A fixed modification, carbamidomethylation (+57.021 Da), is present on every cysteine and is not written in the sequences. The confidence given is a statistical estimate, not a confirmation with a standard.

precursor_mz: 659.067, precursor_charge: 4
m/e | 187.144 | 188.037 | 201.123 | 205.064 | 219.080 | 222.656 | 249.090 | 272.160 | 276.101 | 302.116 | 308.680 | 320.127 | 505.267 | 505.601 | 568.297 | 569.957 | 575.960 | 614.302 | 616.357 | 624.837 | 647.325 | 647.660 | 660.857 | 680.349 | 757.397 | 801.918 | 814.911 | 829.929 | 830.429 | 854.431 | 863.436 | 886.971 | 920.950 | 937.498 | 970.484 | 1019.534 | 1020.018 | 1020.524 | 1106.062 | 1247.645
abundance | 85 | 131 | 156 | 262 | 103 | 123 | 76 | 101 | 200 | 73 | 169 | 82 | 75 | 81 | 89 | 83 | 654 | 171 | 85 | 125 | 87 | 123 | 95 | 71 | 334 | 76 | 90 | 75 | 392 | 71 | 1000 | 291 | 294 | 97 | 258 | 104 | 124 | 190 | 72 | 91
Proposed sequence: GM[+15.9949]AM[+15.9949]TAVVDPDGHAIGVFTDGDLRR - near certain, 99%
Chemical formula: C110H177N33O38S2
Calculated monoisotopic mass: 2632.2374 Da
Cleavages seen: 13 of 24
Explained peaks: 205.064 -> b2 | 219.080 -> internal-M[+15.9949]A | 222.656 -> y3^2+ | 249.090 -> internal-M[+15.9949]T | 272.160 -> internal-TAV | 276.101 -> b3 | 302.116 -> internal-AM[+15.9949]T-H2O | 308.680 -> y5^2+ | 320.127 -> internal-AM[+15.9949]T | 505.267 -> y14^3+ | 505.601 -> y14^3+ M+1 | 568.297 -> y10^2+ | 575.960 -> y16^3+ | 614.302 -> y17^3+ | 616.357 -> y5 | 624.837 -> y11^2+ | 647.325 -> y18^3+ | 647.660 -> y18^3+ M+1 | 680.349 -> y19^3+ | 757.397 -> y14^2+ | 814.911 -> y15^2+ | 854.431 -> y16-H2O^2+ | 863.436 -> y16^2+ | 920.950 -> y17^2+ | 970.484 -> y18^2+ | 1020.018 -> y19^2+ | 1020.524 -> y19^2+ M+1 | 1106.062 -> y21^2+

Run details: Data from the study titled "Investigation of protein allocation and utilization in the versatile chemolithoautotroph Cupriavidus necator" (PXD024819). Organism of origin: Cupriavidus necator H16. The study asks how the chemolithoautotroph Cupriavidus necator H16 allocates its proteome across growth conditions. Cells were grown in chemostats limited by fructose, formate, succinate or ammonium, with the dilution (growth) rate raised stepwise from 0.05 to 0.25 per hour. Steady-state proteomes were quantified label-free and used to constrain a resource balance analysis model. Experimental condition: strain: H16 (DSM 428); genome: GCA_000009285.2; material: whole cells; setting: chemostat steady state; medium: minimal medium, ammonium limitation (fructose carbon source); dilution rate: 0.20 per hour. Proteins were digested with trypsin. Acquired on Q Exactive HF with HCD.